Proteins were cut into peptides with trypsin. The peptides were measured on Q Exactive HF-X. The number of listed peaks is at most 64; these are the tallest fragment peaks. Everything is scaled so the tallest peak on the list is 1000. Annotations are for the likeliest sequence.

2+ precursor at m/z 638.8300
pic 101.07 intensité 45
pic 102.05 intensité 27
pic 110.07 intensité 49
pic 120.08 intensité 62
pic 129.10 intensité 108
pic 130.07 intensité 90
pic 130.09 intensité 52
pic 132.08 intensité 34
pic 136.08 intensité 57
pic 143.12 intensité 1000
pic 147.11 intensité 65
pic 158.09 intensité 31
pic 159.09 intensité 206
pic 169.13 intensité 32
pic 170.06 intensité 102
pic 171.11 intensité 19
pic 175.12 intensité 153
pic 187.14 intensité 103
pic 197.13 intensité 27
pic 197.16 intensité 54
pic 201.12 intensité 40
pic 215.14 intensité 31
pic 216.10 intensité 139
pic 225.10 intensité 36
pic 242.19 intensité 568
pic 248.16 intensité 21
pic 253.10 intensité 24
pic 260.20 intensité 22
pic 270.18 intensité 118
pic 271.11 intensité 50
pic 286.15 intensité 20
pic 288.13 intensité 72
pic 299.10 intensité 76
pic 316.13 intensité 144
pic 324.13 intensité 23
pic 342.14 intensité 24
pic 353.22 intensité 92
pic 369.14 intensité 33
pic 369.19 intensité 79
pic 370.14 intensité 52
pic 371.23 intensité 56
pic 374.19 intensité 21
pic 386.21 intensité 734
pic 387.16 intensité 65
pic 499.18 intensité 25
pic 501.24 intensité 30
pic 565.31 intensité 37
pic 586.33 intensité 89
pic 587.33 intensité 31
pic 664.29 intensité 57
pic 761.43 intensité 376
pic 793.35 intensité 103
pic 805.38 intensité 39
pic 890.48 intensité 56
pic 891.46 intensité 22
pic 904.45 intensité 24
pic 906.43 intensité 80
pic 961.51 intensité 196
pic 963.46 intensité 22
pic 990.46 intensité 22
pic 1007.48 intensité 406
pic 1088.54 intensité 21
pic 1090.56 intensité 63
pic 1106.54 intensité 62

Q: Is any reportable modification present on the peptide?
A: Yes (carbamidomethylation on the N-terminus).

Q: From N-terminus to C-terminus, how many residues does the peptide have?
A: It contains 10 residues.

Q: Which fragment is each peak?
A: 102.05 = imm(E), 136.08 = imm(Y), 143.12 = a1, 158.09 = y1-NH3, 171.11 = b1, 175.12 = y1, 187.14 = int. TI-CO, 197.13 = int. TI-H2O, 201.12 = int. VT, 215.14 = int. TI, 242.19 = a2, 270.18 = b2, 353.22 = b3-H2O, 369.19 = y3-NH3, 371.23 = b3, 386.21 = y3, 501.24 = y4, 664.29 = y5, 793.35 = y6, 906.43 = y7, 990.46 = y8-NH3, 1007.48 = y8, 1088.54 = y9-H2O, 1106.54 = y9

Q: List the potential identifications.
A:
  (+57.02)-IVTIEYDPNR, strong, 85%

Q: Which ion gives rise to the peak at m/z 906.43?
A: Identity of m/z 906.43: y7 - the last 7 residues (IEYDPNR), charge 1+.

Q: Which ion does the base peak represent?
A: The annotation at m/z 143.12 is a1, which stands for the first residue (I), charge 1+, minus CO.

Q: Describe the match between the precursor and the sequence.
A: With a calculated m/z of 638.8302, the error comes to -0.4 ppm.

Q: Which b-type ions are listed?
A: b1, b2 and b3.